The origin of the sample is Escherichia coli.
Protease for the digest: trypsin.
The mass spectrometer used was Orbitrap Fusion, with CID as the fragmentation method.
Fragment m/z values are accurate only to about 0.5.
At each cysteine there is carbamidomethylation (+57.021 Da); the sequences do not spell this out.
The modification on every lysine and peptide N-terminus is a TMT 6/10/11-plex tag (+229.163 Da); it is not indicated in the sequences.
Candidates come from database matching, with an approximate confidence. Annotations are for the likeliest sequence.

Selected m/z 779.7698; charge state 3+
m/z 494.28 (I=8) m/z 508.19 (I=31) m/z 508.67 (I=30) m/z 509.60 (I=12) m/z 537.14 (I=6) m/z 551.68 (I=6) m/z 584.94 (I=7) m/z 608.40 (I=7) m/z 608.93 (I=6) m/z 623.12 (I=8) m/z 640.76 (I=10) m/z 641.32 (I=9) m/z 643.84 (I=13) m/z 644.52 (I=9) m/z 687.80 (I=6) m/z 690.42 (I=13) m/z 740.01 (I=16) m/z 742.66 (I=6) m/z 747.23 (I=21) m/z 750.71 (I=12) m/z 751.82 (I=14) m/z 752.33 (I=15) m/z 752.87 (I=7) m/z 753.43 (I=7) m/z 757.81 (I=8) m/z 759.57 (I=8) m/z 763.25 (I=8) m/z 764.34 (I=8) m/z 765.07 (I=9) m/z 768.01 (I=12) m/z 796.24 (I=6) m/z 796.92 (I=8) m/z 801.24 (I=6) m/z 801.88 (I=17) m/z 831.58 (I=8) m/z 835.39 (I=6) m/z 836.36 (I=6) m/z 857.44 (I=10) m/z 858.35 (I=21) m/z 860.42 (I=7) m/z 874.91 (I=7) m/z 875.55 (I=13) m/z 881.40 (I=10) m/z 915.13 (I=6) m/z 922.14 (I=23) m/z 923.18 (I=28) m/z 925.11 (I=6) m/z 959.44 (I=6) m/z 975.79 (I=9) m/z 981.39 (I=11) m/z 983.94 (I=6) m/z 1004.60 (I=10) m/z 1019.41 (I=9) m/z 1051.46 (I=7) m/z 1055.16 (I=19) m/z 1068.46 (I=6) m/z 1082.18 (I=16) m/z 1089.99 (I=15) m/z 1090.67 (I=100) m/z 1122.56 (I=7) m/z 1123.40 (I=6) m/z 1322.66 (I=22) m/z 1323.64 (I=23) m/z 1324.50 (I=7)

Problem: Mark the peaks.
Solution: 494.28 is y4; 508.19 is b6²⁺; 608.40 is b8²⁺; 623.12 is y5; 643.84 is b9²⁺; 752.33 is b11²⁺; 801.88 is b12²⁺; 835.39 is y7; 858.35 is b13²⁺; 1019.41 is y17²⁺; 1051.46 is y9; 1082.18 is b17²⁺; 1122.56 is y10; 1123.40 is y10 M+1; 1322.66 is y12

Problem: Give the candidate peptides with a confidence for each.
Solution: AANKGDSLASEVIEYVGR [99%]

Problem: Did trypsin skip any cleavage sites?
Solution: 1 (after K4).

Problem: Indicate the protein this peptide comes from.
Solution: N-acetylglucosamine repressor (nagC, P0AF22), residues 303 to 320.